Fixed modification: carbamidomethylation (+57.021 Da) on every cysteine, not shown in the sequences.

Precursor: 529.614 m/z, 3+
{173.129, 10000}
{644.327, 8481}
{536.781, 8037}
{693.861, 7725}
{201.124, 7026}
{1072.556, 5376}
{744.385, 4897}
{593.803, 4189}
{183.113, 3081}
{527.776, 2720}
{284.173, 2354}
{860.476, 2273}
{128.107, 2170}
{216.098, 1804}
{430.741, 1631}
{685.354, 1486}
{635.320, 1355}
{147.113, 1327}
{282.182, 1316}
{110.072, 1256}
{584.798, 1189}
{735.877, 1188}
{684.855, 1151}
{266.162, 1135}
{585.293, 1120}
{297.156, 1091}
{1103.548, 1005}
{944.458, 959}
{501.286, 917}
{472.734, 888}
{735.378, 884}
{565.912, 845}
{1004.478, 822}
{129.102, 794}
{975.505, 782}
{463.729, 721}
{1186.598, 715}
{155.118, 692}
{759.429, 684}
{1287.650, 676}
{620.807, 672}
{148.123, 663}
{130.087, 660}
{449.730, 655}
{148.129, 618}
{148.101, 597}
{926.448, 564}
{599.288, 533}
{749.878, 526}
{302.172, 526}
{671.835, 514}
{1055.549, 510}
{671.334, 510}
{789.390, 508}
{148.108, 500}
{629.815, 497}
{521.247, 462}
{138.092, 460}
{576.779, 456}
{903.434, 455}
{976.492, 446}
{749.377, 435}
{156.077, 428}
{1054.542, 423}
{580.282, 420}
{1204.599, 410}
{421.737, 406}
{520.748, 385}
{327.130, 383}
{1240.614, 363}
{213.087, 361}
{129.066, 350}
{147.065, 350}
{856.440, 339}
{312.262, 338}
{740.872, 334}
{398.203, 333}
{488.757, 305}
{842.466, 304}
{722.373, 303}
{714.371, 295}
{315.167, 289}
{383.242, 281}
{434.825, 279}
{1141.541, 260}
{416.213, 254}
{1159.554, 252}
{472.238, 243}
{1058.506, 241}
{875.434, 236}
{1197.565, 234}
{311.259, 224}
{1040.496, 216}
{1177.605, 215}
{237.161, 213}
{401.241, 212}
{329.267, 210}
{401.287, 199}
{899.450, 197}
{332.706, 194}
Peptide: VTVTNPDTGRYVHK
Estimated probability: 99%
Explained intensity: 77%
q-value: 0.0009
From protein: Contactin-1 (CNTN1, Q12860)
Residues: 757-770
Taxon: Homo sapiens
Fragment assignments:
* 147.113 = y1
* 284.173 = y2
* 383.242 = y3
* 759.429 = y6
* 860.476 = y7
* 430.741 = y7^2
* 975.505 = y8
* 1072.556 = y9
* 536.781 = y9^2
* 1186.598 = y10
* 593.803 = y10^2
* 1287.650 = y11
* 644.327 = y11^2
* 693.861 = y12^2
* 744.385 = y13^2
* 201.124 = b2
* 401.241 = b4
* 1204.599 = b11
* 129.102 = y1-18
* 130.087 = y1-17
* 266.162 = y2-18
* 842.466 = y7-18
* 421.737 = y7-18^2
* 1054.542 = y9-18
* 527.776 = y9-18^2
* 584.798 = y10-18^2
* 585.293 = y10-17^2
* 635.320 = y11-18^2
* 684.855 = y12-18^2
* 685.354 = y12-17^2
* 735.378 = y13-18^2
* 735.877 = y13-17^2
* 183.113 = b2-18
* 282.182 = b3-18
* 173.129 = a2
* 213.087 = internal PD
* 216.098 = internal TN
* 297.156 = internal VTN-18
* 302.172 = internal TVT
* 315.167 = internal VTN
* 327.130 = internal NPD
* 416.213 = internal TVTN
* 110.072 = H immonium
* 1055.549 = y9-18 iso1

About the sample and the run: Species of origin: Homo sapiens. The digesting enzyme was trypsin. Spectra from Orbitrap Fusion Lumos.